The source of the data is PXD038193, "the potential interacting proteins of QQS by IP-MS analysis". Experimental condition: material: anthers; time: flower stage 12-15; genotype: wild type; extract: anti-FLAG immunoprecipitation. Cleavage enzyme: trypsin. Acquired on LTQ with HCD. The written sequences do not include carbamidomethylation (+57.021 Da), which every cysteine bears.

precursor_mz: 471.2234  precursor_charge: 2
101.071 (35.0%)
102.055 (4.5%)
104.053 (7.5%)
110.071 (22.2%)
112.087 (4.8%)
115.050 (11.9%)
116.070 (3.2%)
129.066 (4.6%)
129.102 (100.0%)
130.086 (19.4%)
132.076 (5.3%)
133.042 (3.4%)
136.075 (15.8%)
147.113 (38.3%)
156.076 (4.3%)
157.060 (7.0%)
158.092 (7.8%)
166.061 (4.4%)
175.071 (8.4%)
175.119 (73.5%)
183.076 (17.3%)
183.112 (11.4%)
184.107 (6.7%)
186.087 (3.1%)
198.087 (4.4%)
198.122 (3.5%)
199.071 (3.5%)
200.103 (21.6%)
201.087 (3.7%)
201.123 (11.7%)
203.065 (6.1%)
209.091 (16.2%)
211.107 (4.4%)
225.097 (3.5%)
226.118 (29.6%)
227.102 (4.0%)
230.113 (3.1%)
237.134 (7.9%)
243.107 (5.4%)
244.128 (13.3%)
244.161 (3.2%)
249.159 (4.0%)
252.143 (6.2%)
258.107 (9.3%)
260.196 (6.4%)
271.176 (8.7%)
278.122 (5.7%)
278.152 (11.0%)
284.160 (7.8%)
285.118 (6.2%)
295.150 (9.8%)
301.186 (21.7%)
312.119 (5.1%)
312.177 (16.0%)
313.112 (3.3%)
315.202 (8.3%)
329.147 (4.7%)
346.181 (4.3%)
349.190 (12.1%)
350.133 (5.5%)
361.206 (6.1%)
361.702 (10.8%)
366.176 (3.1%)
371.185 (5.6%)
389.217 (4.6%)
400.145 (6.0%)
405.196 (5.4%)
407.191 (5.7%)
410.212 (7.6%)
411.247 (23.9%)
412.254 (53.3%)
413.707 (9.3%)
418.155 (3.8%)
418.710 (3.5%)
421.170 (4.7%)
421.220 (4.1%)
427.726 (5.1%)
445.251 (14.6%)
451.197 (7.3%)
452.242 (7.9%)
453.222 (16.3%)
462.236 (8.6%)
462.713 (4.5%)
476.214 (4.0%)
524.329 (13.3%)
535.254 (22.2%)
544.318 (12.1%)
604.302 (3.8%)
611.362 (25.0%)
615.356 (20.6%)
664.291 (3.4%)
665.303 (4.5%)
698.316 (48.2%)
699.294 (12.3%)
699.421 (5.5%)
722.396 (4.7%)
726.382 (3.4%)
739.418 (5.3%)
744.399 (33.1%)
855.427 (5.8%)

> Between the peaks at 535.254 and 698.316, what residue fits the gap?
A difference of 163.062 is observed; it matches tyrosine (Y), residue mass 163.063.

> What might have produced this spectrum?
1) DKYGEAMK (confidence 99%)

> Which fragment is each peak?
y1-H2O (129.102), y6 (698.316), y1 (147.113), b2-H2O (226.118), y5 (535.254), y1-NH3 (130.086), Imm-Y (136.075), b2 (244.128), y3 (349.190), y2 (278.152), y7^2+ (413.707), internal-GEA (258.107), Imm-M (104.053), b3 (407.191), internal-YGE (350.133), y7-NH3^2+ (405.196), internal-YGEA (421.170), Imm-E (102.055), precursor-NH3^2+ (462.713), b2-NH3 (227.102), b6 (664.291)

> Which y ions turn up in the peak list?
y1, y2, y3, y5, y6 and y7.